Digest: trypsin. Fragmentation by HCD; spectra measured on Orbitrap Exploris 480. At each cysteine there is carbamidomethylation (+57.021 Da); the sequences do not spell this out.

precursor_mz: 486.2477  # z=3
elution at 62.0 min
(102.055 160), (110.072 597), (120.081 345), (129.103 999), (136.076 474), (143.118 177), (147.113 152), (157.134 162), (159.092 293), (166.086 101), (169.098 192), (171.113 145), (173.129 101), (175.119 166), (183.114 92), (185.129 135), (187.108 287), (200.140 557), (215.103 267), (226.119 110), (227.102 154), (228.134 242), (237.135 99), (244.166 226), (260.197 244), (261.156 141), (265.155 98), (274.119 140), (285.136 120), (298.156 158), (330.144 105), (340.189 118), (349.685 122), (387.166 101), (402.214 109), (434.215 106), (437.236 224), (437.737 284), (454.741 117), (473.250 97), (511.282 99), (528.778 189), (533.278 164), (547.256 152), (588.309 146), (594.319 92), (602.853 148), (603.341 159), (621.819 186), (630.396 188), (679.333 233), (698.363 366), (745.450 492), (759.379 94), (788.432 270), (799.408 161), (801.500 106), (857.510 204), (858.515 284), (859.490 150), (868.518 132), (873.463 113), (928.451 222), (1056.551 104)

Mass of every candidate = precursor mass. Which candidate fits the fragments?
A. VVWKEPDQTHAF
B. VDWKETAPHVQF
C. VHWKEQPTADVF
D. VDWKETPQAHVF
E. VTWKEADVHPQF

D, sequence VDWKETPQAHVF. Totals of matched b and y ions: 2 for A, 11 for B, 4 for C, 13 for D and 2 for E.

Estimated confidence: 0.99
Identified fragments: 102.055: Imm-E | 110.072: Imm-H | 120.081: Imm-F | 159.092: Imm-W | 166.086: y(1) | 187.108: a(2) | 215.103: b(2) | 265.155: y(2) | 349.685: y(6)++ | 402.214: y(3) | 434.215: internal PQAH | 473.250: y(4) | 528.778: y(9)++ | 621.819: y(10)++ | 679.333: y(11)++ | 698.363: y(6) | 799.408: y(7) | 928.451: y(8) | 1056.551: y(9)